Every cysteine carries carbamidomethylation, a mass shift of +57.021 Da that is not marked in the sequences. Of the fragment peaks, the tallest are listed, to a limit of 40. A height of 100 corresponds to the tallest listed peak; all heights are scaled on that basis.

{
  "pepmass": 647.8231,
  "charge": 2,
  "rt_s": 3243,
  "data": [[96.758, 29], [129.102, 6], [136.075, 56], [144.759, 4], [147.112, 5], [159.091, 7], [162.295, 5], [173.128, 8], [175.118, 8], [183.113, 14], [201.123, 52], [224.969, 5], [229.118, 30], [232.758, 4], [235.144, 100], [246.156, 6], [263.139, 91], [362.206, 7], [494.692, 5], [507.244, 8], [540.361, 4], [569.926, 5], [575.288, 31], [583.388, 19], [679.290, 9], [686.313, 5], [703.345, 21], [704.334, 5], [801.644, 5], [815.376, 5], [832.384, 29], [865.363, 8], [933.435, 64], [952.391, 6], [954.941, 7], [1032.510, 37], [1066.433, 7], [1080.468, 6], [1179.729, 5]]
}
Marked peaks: 175.118 [y1 +R] | 246.156 [y2 +A] | 575.288 [y6] | 703.345 [y7 +Q] | 832.384 [y8 +E] | 933.435 [y9 +T] | 1032.510 [y10 +V] | 263.139 [b2 +YV] | 362.206 [b3 +V] | 686.313 [y7-NH3] | 235.144 [a2] | 173.128 [int(VT-CO)] | 183.113 [int(VT-H2O)] | 201.123 [int(VT)] | 136.075 [imm. Y]
Candidate: YVVTEQGGSQAR
How sure: 99%
Mods: none; Elemental formula: C54H87N17O20; Calculated monoisotopic mass: 1293.6313 Da; Matched intensity: 73%; Cleavages seen: 7 of 11; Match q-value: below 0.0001; Protein match: Protein transport protein SEC23 (TRIADDRAFT_51161, B3SCN7); Neutral mass: 1293.632 Da; Order taken from the database: Y1-V2, G7-Q10

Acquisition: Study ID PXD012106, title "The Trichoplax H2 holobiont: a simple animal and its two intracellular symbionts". organism=Trichoplax sp. H2. Experimental condition: material: whole animals. Cleavage enzyme: trypsin. Instrument = Q Exactive; fragmentation = HCD.